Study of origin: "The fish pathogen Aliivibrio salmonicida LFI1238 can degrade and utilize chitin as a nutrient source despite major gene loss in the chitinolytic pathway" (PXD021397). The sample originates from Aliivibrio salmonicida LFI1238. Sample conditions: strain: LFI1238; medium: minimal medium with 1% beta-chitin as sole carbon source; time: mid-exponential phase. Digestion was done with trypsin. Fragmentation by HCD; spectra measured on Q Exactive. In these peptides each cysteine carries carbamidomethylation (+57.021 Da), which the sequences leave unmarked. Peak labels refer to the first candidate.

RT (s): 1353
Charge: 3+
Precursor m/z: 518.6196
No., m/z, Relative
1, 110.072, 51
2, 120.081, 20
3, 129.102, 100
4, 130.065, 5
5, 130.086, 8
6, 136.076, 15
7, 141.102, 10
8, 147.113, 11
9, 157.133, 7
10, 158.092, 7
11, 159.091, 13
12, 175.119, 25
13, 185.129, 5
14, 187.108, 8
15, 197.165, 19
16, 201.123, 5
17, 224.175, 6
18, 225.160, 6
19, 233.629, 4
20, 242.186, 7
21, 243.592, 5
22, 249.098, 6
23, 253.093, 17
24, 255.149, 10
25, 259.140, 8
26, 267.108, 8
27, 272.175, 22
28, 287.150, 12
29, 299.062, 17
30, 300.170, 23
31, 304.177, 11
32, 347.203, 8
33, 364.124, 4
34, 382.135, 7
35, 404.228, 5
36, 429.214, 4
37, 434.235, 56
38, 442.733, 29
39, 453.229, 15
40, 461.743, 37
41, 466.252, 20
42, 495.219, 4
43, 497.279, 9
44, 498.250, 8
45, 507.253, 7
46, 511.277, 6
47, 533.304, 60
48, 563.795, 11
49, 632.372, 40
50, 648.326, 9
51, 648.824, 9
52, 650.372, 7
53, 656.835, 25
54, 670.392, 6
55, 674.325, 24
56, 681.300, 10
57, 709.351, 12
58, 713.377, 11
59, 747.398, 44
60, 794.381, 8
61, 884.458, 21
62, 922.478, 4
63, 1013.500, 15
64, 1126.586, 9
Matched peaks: y1 = 175.119, y3 = 347.203, y4 = 434.235, y5 = 533.304, y6 = 632.372, y7 = 747.398, y8 = 884.458, y8^2+ = 442.733, y9 = 1013.500, y9^2+ = 507.253, y10 = 1126.586, y10^2+ = 563.795, y11^2+ = 656.835, y12^2+ = 713.377, b2 = 242.186, b5 = 670.392, b6^2+ = 404.228, b7 = 922.478, b7^2+ = 461.743, b8^2+ = 511.277, y1-NH3 = 158.092, y2-NH3 = 259.140, y9-H2O^2+ = 498.250, y11-NH3^2+ = 648.326, b2-H2O = 224.175, b2-NH3 = 225.160, b7-NH3^2+ = 453.229, internal-VS = 187.108, internal-EH-H2O = 249.098, internal-HD = 253.093, internal-EH = 267.108, internal-LW-CO = 272.175, internal-LW = 300.170, internal-EHD-H2O = 364.124, internal-EHD = 382.135, internal-WLE = 429.214, internal-LEHD = 495.219, immonium H = 110.072, immonium W = 159.091, y11-NH3^2+ iso1 = 648.824
Assignment: KLWLEHDVVSATR 0.99
Modified residues: none
Formula: C70H112N20O20
Matched intensity: 65%
Source protein: Uroporphyrin-III C-methyltransferase HemX (hemX, B6EPJ9)
Taxon: Aliivibrio salmonicida